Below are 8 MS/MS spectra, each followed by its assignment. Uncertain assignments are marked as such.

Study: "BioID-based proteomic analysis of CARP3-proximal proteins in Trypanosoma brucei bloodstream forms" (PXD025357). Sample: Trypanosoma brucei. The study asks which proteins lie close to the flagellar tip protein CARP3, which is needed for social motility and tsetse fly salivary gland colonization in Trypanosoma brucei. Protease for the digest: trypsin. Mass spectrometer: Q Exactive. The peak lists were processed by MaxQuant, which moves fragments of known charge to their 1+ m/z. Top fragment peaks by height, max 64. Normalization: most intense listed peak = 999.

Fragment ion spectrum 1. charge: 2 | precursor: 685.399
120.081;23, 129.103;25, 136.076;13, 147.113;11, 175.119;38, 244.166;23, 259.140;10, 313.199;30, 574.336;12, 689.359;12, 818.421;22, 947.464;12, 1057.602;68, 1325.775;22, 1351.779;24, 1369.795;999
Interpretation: VGRPNTATLALTR
Match probability: 0.60
Lower-ranked matches: anything else, 0.40
What each peak is:
120.081;23 "unknown", 129.103;25 "a2+", 136.076;13 "unknown", 147.113;11 "unknown", 175.119;38 "y1+", 244.166;23 "unknown", 259.140;10 "y2-NH3+", 313.199;30 "b3+", 574.336;12 "unknown", 689.359;12 "unknown", 818.421;22 "unknown", 947.464;12 "unknown", 1057.602;68 "y10+", 1325.775;22 "unknown", 1351.779;24 "unknown", 1369.795;999 "precursor+"

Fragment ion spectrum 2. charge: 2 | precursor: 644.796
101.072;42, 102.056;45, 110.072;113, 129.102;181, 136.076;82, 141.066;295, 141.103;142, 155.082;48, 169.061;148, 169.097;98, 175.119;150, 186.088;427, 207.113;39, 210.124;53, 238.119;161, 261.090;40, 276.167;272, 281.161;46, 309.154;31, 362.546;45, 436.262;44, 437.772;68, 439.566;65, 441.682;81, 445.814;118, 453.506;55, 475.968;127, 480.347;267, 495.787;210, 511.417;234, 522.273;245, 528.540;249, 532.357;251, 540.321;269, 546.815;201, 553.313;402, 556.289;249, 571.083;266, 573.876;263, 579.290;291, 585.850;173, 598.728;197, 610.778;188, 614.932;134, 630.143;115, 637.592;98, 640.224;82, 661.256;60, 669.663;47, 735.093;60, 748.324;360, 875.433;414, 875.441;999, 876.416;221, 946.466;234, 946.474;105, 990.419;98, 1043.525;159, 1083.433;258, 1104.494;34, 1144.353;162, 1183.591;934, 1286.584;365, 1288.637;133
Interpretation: GQLNQGDAGGDTR
Match probability: 0.90
Modifications: none
Elemental formula: C49H81N19O22
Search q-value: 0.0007
What each peak is:
101.072;42 "Imm-Q", 102.056;45 "unknown", 110.072;113 "unknown", 129.102;181 "unknown", 136.076;82 "unknown", 141.066;295 "unknown", 141.103;142 "unknown", 155.082;48 "unknown", 169.061;148 "b2-NH3+", 169.097;98 "unknown", 175.119;150 "y1+", 186.088;427 "b2+", 207.113;39 "unknown", 210.124;53 "unknown", 238.119;161 "unknown", 261.090;40 "unknown", 276.167;272 "y2+", 281.161;46 "b3-H2O+", 309.154;31 "unknown", 362.546;45 "unknown", 436.262;44 "unknown", 437.772;68 "unknown", 439.566;65 "unknown", 441.682;81 "unknown", 445.814;118 "unknown", 453.506;55 "unknown", 475.968;127 "unknown", 480.347;267 "unknown", 495.787;210 "unknown", 511.417;234 "unknown", 522.273;245 "unknown", 528.540;249 "unknown", 532.357;251 "unknown", 540.321;269 "unknown", 546.815;201 "unknown", 553.313;402 "unknown", 556.289;249 "unknown", 571.083;266 "unknown", 573.876;263 "unknown", 579.290;291 "unknown", 585.850;173 "unknown", 598.728;197 "unknown", 610.778;188 "unknown", 614.932;134 "unknown", 630.143;115 "unknown", 637.592;98 "unknown", 640.224;82 "unknown", 661.256;60 "unknown", 669.663;47 "unknown", 735.093;60 "unknown", 748.324;360 "y8+", 875.433;414 "unknown", 875.441;999 "unknown", 876.416;221 "unknown", 946.466;234 "unknown", 946.474;105 "unknown", 990.419;98 "y10+", 1043.525;159 "unknown", 1083.433;258 "unknown", 1104.494;34 "unknown", 1144.353;162 "unknown", 1183.591;934 "unknown", 1286.584;365 "unknown", 1288.637;133 "unknown"

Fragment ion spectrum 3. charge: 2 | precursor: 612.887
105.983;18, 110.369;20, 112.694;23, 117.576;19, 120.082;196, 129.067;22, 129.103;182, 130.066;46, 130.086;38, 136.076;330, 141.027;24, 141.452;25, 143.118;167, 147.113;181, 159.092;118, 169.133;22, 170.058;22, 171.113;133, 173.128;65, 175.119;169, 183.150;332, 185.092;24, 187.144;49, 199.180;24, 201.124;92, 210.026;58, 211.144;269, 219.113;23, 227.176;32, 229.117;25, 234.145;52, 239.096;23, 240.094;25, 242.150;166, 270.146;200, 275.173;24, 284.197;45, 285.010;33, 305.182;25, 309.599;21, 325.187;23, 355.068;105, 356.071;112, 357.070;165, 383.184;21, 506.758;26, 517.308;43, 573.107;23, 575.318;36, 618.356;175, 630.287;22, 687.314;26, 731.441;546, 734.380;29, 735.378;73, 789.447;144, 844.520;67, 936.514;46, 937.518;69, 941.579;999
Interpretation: GIIPILTTLQR
Match probability: 0.99
Modifications: none
Elemental formula: C56H101N15O15
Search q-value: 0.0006
What each peak is:
105.983;18 "unknown", 110.369;20 "unknown", 112.694;23 "unknown", 117.576;19 "unknown", 120.082;196 "unknown", 129.067;22 "unknown", 129.103;182 "unknown", 130.066;46 "unknown", 130.086;38 "unknown", 136.076;330 "unknown", 141.027;24 "unknown", 141.452;25 "unknown", 143.118;167 "a2+", 147.113;181 "unknown", 159.092;118 "unknown", 169.133;22 "unknown", 170.058;22 "unknown", 171.113;133 "b2+", 173.128;65 "unknown", 175.119;169 "y1+", 183.150;332 "unknown", 185.092;24 "unknown", 187.144;49 "unknown", 199.180;24 "unknown", 201.124;92 "unknown", 210.026;58 "unknown", 211.144;269 "unknown", 219.113;23 "unknown", 227.176;32 "unknown", 229.117;25 "unknown", 234.145;52 "unknown", 239.096;23 "unknown", 240.094;25 "unknown", 242.150;166 "unknown", 270.146;200 "unknown", 275.173;24 "unknown", 284.197;45 "b3+", 285.010;33 "unknown", 305.182;25 "unknown", 309.599;21 "unknown", 325.187;23 "unknown", 355.068;105 "unknown", 356.071;112 "unknown", 357.070;165 "unknown", 383.184;21 "unknown", 506.758;26 "unknown", 517.308;43 "y4+", 573.107;23 "unknown", 575.318;36 "unknown", 618.356;175 "y5+", 630.287;22 "unknown", 687.314;26 "unknown", 731.441;546 "y6+", 734.380;29 "unknown", 735.378;73 "unknown", 789.447;144 "unknown", 844.520;67 "y7+", 936.514;46 "unknown", 937.518;69 "unknown", 941.579;999 "y8+"

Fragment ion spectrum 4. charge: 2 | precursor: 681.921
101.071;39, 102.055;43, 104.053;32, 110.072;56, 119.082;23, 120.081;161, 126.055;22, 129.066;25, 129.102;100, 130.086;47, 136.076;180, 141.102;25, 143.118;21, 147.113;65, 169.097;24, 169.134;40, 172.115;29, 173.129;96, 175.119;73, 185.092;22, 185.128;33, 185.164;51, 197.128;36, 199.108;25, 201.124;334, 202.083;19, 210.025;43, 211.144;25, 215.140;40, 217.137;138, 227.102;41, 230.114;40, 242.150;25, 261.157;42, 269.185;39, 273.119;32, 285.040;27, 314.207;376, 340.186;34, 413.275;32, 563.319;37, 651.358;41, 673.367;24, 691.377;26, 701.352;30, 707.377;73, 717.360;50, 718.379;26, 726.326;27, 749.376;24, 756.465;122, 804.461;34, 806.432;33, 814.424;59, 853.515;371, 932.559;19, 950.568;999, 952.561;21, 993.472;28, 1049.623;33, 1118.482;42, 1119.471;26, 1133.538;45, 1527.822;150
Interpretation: SLIVPPPSAIQLK
Match probability: 0.99
Modifications: none
Elemental formula: C64H111N15O17
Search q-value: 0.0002
What each peak is:
101.071;39 "Imm-Q", 102.055;43 "unknown", 104.053;32 "unknown", 110.072;56 "unknown", 119.082;23 "unknown", 120.081;161 "unknown", 126.055;22 "unknown", 129.066;25 "unknown", 129.102;100 "y1-H2O+", 130.086;47 "y1-NH3+", 136.076;180 "unknown", 141.102;25 "unknown", 143.118;21 "unknown", 147.113;65 "y1+", 169.097;24 "unknown", 169.134;40 "VP-CO internal", 172.115;29 "unknown", 173.129;96 "a2+", 175.119;73 "unknown", 185.092;22 "PS internal", 185.128;33 "AI internal", 185.164;51 "unknown", 197.128;36 "VP internal", 199.108;25 "unknown", 201.124;334 "b2+", 202.083;19 "unknown", 210.025;43 "unknown", 211.144;25 "unknown", 215.140;40 "unknown", 217.137;138 "unknown", 227.102;41 "unknown", 230.114;40 "unknown", 242.150;25 "IQ internal", 261.157;42 "unknown", 269.185;39 "unknown", 273.119;32 "unknown", 285.040;27 "unknown", 314.207;376 "b3+", 340.186;34 "unknown", 413.275;32 "b4+", 563.319;37 "PPPSAI internal", 651.358;41 "unknown", 673.367;24 "unknown", 691.377;26 "unknown", 701.352;30 "unknown", 707.377;73 "unknown", 717.360;50 "unknown", 718.379;26 "unknown", 726.326;27 "unknown", 749.376;24 "unknown", 756.465;122 "y7+", 804.461;34 "unknown", 806.432;33 "unknown", 814.424;59 "unknown", 853.515;371 "y8+", 932.559;19 "y9-H2O+", 950.568;999 "y9+", 952.561;21 "unknown", 993.472;28 "unknown", 1049.623;33 "unknown", 1118.482;42 "unknown", 1119.471;26 "unknown", 1133.538;45 "unknown", 1527.822;150 "unknown"

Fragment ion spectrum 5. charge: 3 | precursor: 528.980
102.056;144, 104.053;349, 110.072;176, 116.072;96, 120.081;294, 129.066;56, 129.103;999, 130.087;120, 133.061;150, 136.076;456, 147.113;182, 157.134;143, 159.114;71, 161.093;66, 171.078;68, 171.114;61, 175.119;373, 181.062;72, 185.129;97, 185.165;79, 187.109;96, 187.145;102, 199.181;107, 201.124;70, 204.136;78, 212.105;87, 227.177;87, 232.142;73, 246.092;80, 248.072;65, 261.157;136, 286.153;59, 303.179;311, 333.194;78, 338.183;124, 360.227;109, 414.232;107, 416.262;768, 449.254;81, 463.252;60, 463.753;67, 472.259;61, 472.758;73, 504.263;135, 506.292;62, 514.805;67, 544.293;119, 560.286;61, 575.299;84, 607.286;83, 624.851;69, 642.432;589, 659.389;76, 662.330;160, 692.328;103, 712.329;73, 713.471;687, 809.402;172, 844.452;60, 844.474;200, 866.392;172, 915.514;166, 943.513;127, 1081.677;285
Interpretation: KSC(+57.02)KPGTIAIILAGR
Match probability: 0.99
Modifications: carbamidomethylation on C3
Elemental formula: C69H125N21O19S
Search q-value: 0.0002
What each peak is:
102.056;144 "unknown", 104.053;349 "unknown", 110.072;176 "unknown", 116.072;96 "unknown", 120.081;294 "unknown", 129.066;56 "unknown", 129.103;999 "unknown", 130.087;120 "unknown", 133.061;150 "unknown", 136.076;456 "unknown", 147.113;182 "unknown", 157.134;143 "unknown", 159.114;71 "unknown", 161.093;66 "unknown", 171.078;68 "unknown", 171.114;61 "unknown", 175.119;373 "y1+", 181.062;72 "unknown", 185.129;97 "unknown", 185.165;79 "unknown", 187.109;96 "unknown", 187.145;102 "unknown", 199.181;107 "unknown", 201.124;70 "unknown", 204.136;78 "unknown", 212.105;87 "unknown", 227.177;87 "unknown", 232.142;73 "y2+", 246.092;80 "unknown", 248.072;65 "unknown", 261.157;136 "unknown", 286.153;59 "y3-NH3+", 303.179;311 "y3+", 333.194;78 "unknown", 338.183;124 "unknown", 360.227;109 "unknown", 414.232;107 "unknown", 416.262;768 "y4+", 449.254;81 "unknown", 463.252;60 "b9-H2O++", 463.753;67 "b9-H2O++ M+1", 472.259;61 "b9++", 472.758;73 "b9++ M+1", 504.263;135 "b4+", 506.292;62 "unknown", 514.805;67 "unknown", 544.293;119 "unknown", 560.286;61 "unknown", 575.299;84 "unknown", 607.286;83 "unknown", 624.851;69 "unknown", 642.432;589 "y6+", 659.389;76 "unknown", 662.330;160 "unknown", 692.328;103 "unknown", 712.329;73 "unknown", 713.471;687 "y7+", 809.402;172 "unknown", 844.452;60 "unknown", 844.474;200 "unknown", 866.392;172 "unknown", 915.514;166 "a9+", 943.513;127 "b9+", 1081.677;285 "y11+"

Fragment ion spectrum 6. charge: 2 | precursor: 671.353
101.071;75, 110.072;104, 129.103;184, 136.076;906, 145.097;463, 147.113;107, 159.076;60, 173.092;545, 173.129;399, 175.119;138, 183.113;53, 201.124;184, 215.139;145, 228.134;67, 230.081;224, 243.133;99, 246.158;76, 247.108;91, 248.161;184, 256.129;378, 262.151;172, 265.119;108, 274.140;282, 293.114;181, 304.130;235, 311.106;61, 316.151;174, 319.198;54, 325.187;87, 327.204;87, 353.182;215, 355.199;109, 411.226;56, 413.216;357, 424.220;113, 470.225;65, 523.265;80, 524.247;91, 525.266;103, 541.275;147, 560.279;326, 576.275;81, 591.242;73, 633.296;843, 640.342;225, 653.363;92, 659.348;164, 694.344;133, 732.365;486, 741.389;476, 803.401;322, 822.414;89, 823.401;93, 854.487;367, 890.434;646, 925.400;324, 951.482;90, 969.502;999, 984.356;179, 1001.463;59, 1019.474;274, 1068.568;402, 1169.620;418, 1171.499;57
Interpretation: TATVDLTVQHEK
Match probability: 0.99
Modifications: none
Elemental formula: C57H96N16O21
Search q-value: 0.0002
What each peak is:
101.071;75 "Imm-Q", 110.072;104 "Imm-H", 129.103;184 "y1-H2O+", 136.076;906 "unknown", 145.097;463 "a2+", 147.113;107 "y1+", 159.076;60 "unknown", 173.092;545 "b2+", 173.129;399 "TV-CO internal", 175.119;138 "unknown", 183.113;53 "TV-H2O internal", 201.124;184 "TV internal", 215.139;145 "LT internal", 228.134;67 "VQ internal", 230.081;224 "unknown", 243.133;99 "unknown", 246.158;76 "unknown", 247.108;91 "unknown", 248.161;184 "unknown", 256.129;378 "b3-H2O+", 262.151;172 "unknown", 265.119;108 "unknown", 274.140;282 "b3+", 293.114;181 "unknown", 304.130;235 "unknown", 311.106;61 "unknown", 316.151;174 "TVD internal", 319.198;54 "unknown", 325.187;87 "unknown", 327.204;87 "unknown", 353.182;215 "unknown", 355.199;109 "b4-H2O+", 411.226;56 "unknown", 413.216;357 "y3+", 424.220;113 "unknown", 470.225;65 "b5-H2O+", 523.265;80 "y4-H2O+", 524.247;91 "y4-NH3+", 525.266;103 "b10-NH3++", 541.275;147 "y4+", 560.279;326 "unknown", 576.275;81 "unknown", 591.242;73 "unknown", 633.296;843 "unknown", 640.342;225 "y5+", 653.363;92 "unknown", 659.348;164 "unknown", 694.344;133 "unknown", 732.365;486 "unknown", 741.389;476 "y6+", 803.401;322 "unknown", 822.414;89 "unknown", 823.401;93 "unknown", 854.487;367 "unknown", 890.434;646 "unknown", 925.400;324 "unknown", 951.482;90 "y8-H2O+", 969.502;999 "y8+", 984.356;179 "unknown", 1001.463;59 "unknown", 1019.474;274 "unknown", 1068.568;402 "y9+", 1169.620;418 "y10+", 1171.499;57 "unknown"

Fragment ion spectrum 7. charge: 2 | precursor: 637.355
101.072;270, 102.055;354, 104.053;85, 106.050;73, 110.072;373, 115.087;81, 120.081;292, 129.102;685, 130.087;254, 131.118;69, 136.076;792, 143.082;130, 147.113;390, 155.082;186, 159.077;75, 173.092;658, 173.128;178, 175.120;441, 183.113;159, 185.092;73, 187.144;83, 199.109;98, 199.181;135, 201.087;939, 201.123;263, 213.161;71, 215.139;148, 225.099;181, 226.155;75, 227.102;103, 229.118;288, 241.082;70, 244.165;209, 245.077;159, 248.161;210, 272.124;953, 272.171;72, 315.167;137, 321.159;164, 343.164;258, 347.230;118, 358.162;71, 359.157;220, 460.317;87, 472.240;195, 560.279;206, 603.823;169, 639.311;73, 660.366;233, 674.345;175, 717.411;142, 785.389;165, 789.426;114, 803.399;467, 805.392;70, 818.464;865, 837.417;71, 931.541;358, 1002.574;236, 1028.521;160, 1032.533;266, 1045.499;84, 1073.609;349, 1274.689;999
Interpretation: AEAALTEQIVTK
Match probability: 0.99
Modifications: none
Elemental formula: C55H96N14O20
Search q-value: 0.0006
What each peak is:
101.072;270 "Imm-Q", 102.055;354 "Imm-E", 104.053;85 "unknown", 106.050;73 "unknown", 110.072;373 "unknown", 115.087;81 "unknown", 120.081;292 "unknown", 129.102;685 "y1-H2O+", 130.087;254 "y1-NH3+", 131.118;69 "unknown", 136.076;792 "unknown", 143.082;130 "unknown", 147.113;390 "y1+", 155.082;186 "unknown", 159.077;75 "unknown", 173.092;658 "a2+", 173.128;178 "unknown", 175.120;441 "unknown", 183.113;159 "unknown", 185.092;73 "unknown", 187.144;83 "unknown", 199.109;98 "unknown", 199.181;135 "unknown", 201.087;939 "b2+", 201.123;263 "unknown", 213.161;71 "unknown", 215.139;148 "unknown", 225.099;181 "unknown", 226.155;75 "unknown", 227.102;103 "unknown", 229.118;288 "unknown", 241.082;70 "unknown", 244.165;209 "unknown", 245.077;159 "unknown", 248.161;210 "y2+", 272.124;953 "b3+", 272.171;72 "unknown", 315.167;137 "a4+", 321.159;164 "unknown", 343.164;258 "b4+", 347.230;118 "y3+", 358.162;71 "unknown", 359.157;220 "TEQ internal", 460.317;87 "y4+", 472.240;195 "LTEQ internal", 560.279;206 "unknown", 603.823;169 "unknown", 639.311;73 "unknown", 660.366;233 "unknown", 674.345;175 "unknown", 717.411;142 "y6+", 785.389;165 "unknown", 789.426;114 "unknown", 803.399;467 "unknown", 805.392;70 "unknown", 818.464;865 "y7+", 837.417;71 "unknown", 931.541;358 "y8+", 1002.574;236 "y9+", 1028.521;160 "unknown", 1032.533;266 "unknown", 1045.499;84 "unknown", 1073.609;349 "y10+", 1274.689;999 "unknown"

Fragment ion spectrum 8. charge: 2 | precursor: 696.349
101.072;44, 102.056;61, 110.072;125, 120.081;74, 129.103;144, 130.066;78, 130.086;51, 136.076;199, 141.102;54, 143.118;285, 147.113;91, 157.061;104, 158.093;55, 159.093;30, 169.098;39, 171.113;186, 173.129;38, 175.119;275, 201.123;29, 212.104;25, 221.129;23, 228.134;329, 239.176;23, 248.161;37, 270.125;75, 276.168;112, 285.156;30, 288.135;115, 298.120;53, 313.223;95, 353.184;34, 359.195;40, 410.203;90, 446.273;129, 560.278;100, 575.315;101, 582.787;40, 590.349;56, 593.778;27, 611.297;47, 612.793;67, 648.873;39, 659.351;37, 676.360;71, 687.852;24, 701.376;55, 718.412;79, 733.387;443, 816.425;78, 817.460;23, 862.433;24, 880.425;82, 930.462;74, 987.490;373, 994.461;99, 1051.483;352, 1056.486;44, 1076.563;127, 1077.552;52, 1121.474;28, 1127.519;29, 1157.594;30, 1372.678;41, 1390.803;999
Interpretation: GLGLGNM(+15.99)GTEGITR
Match probability: 0.99
Modifications: oxidation on M7
Elemental formula: C56H98N18O21S
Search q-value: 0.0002
What each peak is:
101.072;44 "unknown", 102.056;61 "Imm-E", 110.072;125 "unknown", 120.081;74 "unknown", 129.103;144 "unknown", 130.066;78 "unknown", 130.086;51 "unknown", 136.076;199 "unknown", 141.102;54 "unknown", 143.118;285 "a2+", 147.113;91 "unknown", 157.061;104 "unknown", 158.093;55 "y1-NH3+", 159.093;30 "unknown", 169.098;39 "unknown", 171.113;186 "b2+", 173.129;38 "unknown", 175.119;275 "y1+", 201.123;29 "unknown", 212.104;25 "unknown", 221.129;23 "unknown", 228.134;329 "b3+", 239.176;23 "unknown", 248.161;37 "unknown", 270.125;75 "unknown", 276.168;112 "y2+", 285.156;30 "LGN internal", 288.135;115 "unknown", 298.120;53 "unknown", 313.223;95 "unknown", 353.184;34 "unknown", 359.195;40 "unknown", 410.203;90 "unknown", 446.273;129 "y4+", 560.278;100 "unknown", 575.315;101 "y5+", 582.787;40 "y11++", 590.349;56 "unknown", 593.778;27 "unknown", 611.297;47 "y12++", 612.793;67 "unknown", 648.873;39 "unknown", 659.351;37 "unknown", 676.360;71 "y6+", 687.852;24 "unknown", 701.376;55 "unknown", 718.412;79 "unknown", 733.387;443 "y7+", 816.425;78 "y8-CH4SO+", 817.460;23 "unknown", 862.433;24 "unknown", 880.425;82 "y8+", 930.462;74 "y9-CH4SO+", 987.490;373 "y10-CH4SO+", 994.461;99 "y9+", 1051.483;352 "y10+", 1056.486;44 "unknown", 1076.563;127 "unknown", 1077.552;52 "unknown", 1121.474;28 "unknown", 1127.519;29 "unknown", 1157.594;30 "y12-CH4SO+", 1372.678;41 "unknown", 1390.803;999 "unknown"